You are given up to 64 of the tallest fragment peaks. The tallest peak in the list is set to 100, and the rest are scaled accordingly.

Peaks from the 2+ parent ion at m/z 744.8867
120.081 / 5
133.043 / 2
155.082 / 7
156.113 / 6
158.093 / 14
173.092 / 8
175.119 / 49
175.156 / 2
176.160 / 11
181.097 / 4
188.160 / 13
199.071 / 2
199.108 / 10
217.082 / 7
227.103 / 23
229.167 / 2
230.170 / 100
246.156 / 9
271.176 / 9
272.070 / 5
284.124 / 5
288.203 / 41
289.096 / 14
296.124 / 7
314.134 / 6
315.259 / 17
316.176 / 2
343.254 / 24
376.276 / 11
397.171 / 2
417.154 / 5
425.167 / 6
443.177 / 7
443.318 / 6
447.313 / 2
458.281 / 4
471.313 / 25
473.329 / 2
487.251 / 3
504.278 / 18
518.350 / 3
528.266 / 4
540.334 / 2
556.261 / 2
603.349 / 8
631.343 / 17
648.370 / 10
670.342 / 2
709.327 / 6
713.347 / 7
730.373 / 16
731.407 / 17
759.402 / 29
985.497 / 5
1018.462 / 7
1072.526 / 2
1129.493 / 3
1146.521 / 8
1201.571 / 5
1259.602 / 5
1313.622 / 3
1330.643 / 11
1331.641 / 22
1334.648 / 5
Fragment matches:
175.119,y1 +R
288.203,y2 +L
504.278,y4 +SE
730.373,y6 +PE
1018.462,y8 +C(cam)Q
1146.521,y9 +Q
343.254,b1 +(tmt)-L
471.313,b2 +Q
631.343,b3 +C(cam)
759.402,b4 +Q
985.497,b6 +PE
1072.526,b7 +S
1201.571,b8 +E
158.093,y1-NH3
271.176,y2-NH3
487.251,y4-NH3
713.347,y6-NH3
1129.493,y9-NH3
315.259,a1
443.318,a2
603.349,a3
731.407,a4
199.071,int. ES-H2O
199.108,int. PE-CO
217.082,int. ES
227.103,int. PE
289.096,int. QC(cam)
296.124,int. PES-H2O
314.134,int. PES
417.154,int. QC(cam)Q
443.177,int. PESE
556.261,int. PESEL
133.043,imm. C(cam)
230.170,whole tag
Top hit: (tmt)-LQC(cam)QPESELR
Reliability: confident
Modifications: a TMT 6/10/11-plex tag on the N-terminus and carbamidomethylation on C3
Molecular formula: C59[13C]4H106N17[15N]O21S
Matched intensity: 74%
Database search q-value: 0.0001
Protein match: 2-oxo-4-hydroxy-4-carboxy-5-ureidoimidazoline decarboxylase (Urad, Q283N4)
Position in protein: 139-148
Order not fixed by the main ion series: P5-E6

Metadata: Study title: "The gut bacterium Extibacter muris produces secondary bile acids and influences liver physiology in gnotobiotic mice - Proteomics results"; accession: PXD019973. The sample was taken from Mus musculus. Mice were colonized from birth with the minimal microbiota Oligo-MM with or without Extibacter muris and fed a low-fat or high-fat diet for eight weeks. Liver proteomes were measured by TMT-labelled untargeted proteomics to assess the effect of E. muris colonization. Conditions of this sample: material: liver. Protein cleavage by trypsin. These spectra were measured on Q Exactive HF.